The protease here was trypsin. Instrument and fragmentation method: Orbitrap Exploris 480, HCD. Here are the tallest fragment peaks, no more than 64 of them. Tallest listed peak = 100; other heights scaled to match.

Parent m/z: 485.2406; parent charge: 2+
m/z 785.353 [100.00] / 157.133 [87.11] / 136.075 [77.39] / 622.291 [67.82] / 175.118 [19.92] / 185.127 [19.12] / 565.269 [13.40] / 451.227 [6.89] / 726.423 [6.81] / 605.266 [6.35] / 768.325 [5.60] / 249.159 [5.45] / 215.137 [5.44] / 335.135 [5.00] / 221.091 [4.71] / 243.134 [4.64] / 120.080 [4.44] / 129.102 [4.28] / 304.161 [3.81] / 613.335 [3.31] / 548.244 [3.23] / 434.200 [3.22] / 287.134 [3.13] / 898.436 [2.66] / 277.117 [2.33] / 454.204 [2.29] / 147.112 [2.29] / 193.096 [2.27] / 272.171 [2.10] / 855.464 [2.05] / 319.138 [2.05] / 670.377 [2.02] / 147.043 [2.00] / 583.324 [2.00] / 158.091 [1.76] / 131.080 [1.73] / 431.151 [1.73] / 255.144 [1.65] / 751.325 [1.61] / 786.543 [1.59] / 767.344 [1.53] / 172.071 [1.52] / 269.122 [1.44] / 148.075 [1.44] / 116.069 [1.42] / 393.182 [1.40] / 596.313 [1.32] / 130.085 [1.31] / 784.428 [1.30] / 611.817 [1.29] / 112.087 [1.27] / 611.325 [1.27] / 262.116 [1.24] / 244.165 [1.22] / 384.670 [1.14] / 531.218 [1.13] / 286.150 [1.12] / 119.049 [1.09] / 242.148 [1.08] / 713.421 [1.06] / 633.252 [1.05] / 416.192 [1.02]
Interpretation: ALYGNFER
Probability correct: 0.99
Formula: C44H64N12O13
Share of listed intensity explained: 86%
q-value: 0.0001
Precursor neutral mass: 968.467 Da
Peak identities:
R-17 immonium: 112.09
F immonium: 120.08
Y immonium: 136.08
a2: 157.13
y1-17: 158.09
int GN: 172.07
y1: 175.12
b2: 185.13
int YG-28: 193.10
int YG: 221.09
int NF: 262.12
int FE: 277.12
y2-18: 286.15
y2-17: 287.13
y2: 304.16
int GNF: 319.14
int YGN: 335.14
y6-17^2+: 384.67
y6^2+: 393.18
y3-17: 434.20
y3: 451.23
y4-17: 548.24
y4: 565.27
y5-17: 605.27
y5: 622.29
y6-18: 767.34
y6-17: 768.33
y6: 785.35
y7: 898.44